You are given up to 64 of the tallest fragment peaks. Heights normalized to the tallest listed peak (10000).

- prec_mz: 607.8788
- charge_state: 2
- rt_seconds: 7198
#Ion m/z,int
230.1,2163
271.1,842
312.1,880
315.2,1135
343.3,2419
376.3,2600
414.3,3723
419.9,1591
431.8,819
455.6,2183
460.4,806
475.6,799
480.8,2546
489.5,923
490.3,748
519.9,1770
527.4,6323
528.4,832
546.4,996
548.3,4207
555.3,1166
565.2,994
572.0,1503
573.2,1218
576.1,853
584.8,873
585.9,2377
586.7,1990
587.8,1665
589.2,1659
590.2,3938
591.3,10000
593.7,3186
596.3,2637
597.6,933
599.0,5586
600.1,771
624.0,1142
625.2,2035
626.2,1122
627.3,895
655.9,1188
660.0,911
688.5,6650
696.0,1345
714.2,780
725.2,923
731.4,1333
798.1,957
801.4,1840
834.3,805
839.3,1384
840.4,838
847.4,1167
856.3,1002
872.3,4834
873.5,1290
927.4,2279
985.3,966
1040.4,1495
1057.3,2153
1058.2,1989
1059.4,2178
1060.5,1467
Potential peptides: {"(+229.16)-LALPMTALR": "99%"}
Formula: C52[13C]4H100N13[15N]O13S; Calculated mass: 1213.7420 Da; Error: +0.9 ppm; Matched intensity: 39%; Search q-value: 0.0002; Source protein: Leucine-rich repeat transmembrane protein FLRT3 (FLRT3, Q9NZU0); Protein's organism: Homo sapiens
Fragment ions: a1+ = 315.2 | b1+ = 343.3 | b2+ = 414.3 | y4+ = 460.4 | b3+ = 527.4 | b3+ iso1 = 528.4 | y5+ = 591.3 | p-H2O++ = 599.0 | y6+ = 688.5 | y7+ = 801.4 | b6+ = 856.3 | y8+ = 872.3 | y8+ iso1 = 873.5 | b7+ = 927.4

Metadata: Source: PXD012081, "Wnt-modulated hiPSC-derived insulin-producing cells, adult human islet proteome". Sample species: Homo sapiens. Sample conditions: run type: fraction series; material: hiPSC-derived pancreatic endocrine cells and adult pancreatic islets (mixed in TMT pool); extract: basic pH reversed-phase peptide fraction. Protease: trypsin. The mass spectrometer used was Orbitrap Fusion, with CID as the fragmentation method. Low-resolution MS/MS; allow 0.5 m/z on fragment masses.